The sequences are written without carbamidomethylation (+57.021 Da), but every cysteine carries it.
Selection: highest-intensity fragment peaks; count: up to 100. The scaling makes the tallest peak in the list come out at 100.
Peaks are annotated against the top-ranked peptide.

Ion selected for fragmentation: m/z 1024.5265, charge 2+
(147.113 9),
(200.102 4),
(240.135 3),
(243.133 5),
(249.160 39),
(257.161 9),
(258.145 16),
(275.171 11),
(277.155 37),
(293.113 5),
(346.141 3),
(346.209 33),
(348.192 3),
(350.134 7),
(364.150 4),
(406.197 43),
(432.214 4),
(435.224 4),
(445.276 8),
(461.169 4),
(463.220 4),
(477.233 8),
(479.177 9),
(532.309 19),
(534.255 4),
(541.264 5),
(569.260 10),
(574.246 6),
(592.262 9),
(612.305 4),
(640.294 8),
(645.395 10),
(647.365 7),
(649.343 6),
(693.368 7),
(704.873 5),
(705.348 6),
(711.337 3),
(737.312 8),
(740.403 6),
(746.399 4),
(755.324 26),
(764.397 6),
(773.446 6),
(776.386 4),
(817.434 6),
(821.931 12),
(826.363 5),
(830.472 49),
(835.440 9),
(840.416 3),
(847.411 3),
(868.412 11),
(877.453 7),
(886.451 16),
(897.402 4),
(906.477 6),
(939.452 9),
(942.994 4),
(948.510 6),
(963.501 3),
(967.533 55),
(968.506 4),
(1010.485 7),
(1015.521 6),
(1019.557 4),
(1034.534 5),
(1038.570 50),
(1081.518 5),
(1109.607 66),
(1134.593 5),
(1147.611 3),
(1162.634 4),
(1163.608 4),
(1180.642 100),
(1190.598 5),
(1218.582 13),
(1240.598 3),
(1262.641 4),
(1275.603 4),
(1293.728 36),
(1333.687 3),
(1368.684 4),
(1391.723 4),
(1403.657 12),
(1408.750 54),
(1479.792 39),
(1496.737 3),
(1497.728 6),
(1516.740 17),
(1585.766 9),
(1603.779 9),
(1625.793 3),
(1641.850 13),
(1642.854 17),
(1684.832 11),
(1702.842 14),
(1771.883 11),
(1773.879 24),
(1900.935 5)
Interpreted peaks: 147.113 -> y1 +K, 275.171 -> y2 +Q, 346.209 -> y3 +A, 445.276 -> y4 +V, 532.309 -> y5 +S, 645.395 -> y6 +L, 773.446 -> y7 +Q, 830.472 -> y8 +G, 967.533 -> y9 +H, 1038.570 -> y10 +A, 1109.607 -> y11 +A, 1180.642 -> y12 +A, 1293.728 -> y13 +I, 647.365 -> y13++, 1408.750 -> y14 +D, 704.873 -> y14++, 1479.792 -> y15 +A, 740.403 -> y15++, 1642.854 -> y16 +Y, 821.931 -> y16++, 1771.883 -> y17 +E, 886.451 -> y17++, 942.994 -> y18++ +L, 277.155 -> b2 +YL, 406.197 -> b3 +E, 569.260 -> b4 +Y, 640.294 -> b5 +A, 755.324 -> b6 +D, 868.412 -> b7 +I, 939.452 -> b8 +A, 1010.485 -> b9 +A, 1081.518 -> b10 +A, 1218.582 -> b11 +H, 1275.603 -> b12 +G, 1403.657 -> b13 +Q, 1516.740 -> b14 +L, 1603.779 -> b15 +S, 1702.842 -> b16 +V, 1773.879 -> b17 +A, 257.161 -> y2-H2O, 258.145 -> y2-NH3, 1162.634 -> y12-H2O, 1163.608 -> y12-NH3, 1391.723 -> y14-NH3, 877.453 -> y17-H2O++, 737.312 -> b6-H2O, 1585.766 -> b15-H2O, 1684.832 -> b16-H2O, 249.160 -> a2, 541.264 -> a4, 612.305 -> a5, 840.416 -> a7, 1015.521 -> precursor-H2O++, 200.102 -> int. AQ, 243.133 -> int. LE, 293.113 -> int. EY, 346.141 -> int. EYA-H2O, 350.134 -> int. YAD, 364.150 -> int. EYA, 463.220 -> int. YADI, 477.233 -> int. LEYA, 479.177 -> int. EYAD
Candidate peptides:
  YLEYADIAAAHGQLSVAQK: 0.99
Chemical formula: C92H142N24O29
Share of listed intensity explained: 85%
Species: Sordaria macrospora
Order not shown by the fragments: none

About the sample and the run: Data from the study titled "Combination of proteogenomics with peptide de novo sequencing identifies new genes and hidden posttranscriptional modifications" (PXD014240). Sample origin: Sordaria macrospora. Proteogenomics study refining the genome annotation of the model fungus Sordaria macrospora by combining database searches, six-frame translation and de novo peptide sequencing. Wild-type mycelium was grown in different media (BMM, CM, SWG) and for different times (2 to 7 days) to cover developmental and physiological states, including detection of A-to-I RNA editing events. Sample details: strain: R19027 (wild type); genotype: wild type; genome: PRJNA391581; material: mycelium; time: 7 days; medium: BMM liquid medium; method: trypsin digestion, pH 8. Protein cleavage by trypsin.